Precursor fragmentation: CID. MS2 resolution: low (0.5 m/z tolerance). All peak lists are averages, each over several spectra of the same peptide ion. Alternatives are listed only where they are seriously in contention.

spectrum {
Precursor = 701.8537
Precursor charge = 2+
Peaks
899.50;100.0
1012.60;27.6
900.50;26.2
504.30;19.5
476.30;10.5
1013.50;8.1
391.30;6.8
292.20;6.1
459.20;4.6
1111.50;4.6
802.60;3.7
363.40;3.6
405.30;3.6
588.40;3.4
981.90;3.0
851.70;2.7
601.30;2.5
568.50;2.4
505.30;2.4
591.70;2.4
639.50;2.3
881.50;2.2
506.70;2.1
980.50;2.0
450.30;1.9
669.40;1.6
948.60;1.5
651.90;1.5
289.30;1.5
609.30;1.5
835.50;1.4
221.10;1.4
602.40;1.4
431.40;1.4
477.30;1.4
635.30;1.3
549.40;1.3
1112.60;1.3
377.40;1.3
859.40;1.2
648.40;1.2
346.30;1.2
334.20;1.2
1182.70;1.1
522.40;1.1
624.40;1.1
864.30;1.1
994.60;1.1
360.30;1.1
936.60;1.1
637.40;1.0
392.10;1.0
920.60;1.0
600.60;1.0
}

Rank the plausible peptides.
{"GYAVLPYATEYR": "almost certain"}

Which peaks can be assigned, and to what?
b3 = 292.20, a4 = 363.40, b4 = 391.30, b4 isotope = 392.10, a5 = 476.30, b5 = 504.30, b5 isotope = 505.30, y8++ = 506.70, y4 = 568.50, b6 = 601.30, y5 = 639.50, y6 = 802.60, y7-H2O = 881.50, y7 = 899.50, y7 isotope = 900.50, y8 = 1012.60, y8 isotope = 1013.50, y9 = 1111.50, y9 isotope = 1112.60

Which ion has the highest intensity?
m/z 899.50 represents y7, namely the last 7 residues (PYATEYR), charge 1+.

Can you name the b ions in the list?
b3, b4, b5 and b6.